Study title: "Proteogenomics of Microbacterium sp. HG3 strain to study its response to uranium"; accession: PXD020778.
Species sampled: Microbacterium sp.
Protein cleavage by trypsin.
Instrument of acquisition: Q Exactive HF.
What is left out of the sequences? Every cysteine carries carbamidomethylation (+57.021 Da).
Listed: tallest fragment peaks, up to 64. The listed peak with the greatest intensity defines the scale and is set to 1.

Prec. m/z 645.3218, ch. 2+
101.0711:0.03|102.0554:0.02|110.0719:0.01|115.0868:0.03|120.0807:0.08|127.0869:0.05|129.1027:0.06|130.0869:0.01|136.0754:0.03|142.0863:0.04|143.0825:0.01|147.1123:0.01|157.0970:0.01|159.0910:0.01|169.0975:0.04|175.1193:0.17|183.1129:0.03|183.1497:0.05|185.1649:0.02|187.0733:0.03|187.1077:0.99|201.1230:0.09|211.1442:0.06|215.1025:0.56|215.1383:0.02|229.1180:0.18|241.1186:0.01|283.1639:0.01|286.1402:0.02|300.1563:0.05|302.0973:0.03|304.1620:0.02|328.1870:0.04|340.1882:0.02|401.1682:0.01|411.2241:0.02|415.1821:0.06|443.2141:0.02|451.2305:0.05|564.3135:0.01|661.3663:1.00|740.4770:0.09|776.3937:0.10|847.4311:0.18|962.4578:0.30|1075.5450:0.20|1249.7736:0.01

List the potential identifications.
DVLDADPLFER
Certainty: 99%
Close rivals: none found

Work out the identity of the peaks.
- y5, 661.3663
- a2, 187.1077
- b2, 215.1025
- y8, 962.4578
- y9, 1075.5450
- int(LD), 229.1180
- y7, 847.4311
- y1, 175.1193
- y6, 776.3937
- int(LD-CO), 201.1230
- imm. F, 120.0807
- int(LDAD), 415.1821
- int(PL), 211.1442
- int(PL-CO), 183.1497
- int(LDA), 300.1563
- y3, 451.2305
- b3, 328.1870
- int(DA), 187.0733
- int(DAD), 302.0973
- y2, 304.1620
- b4, 443.2141
- imm. E, 102.0554
- y4, 564.3135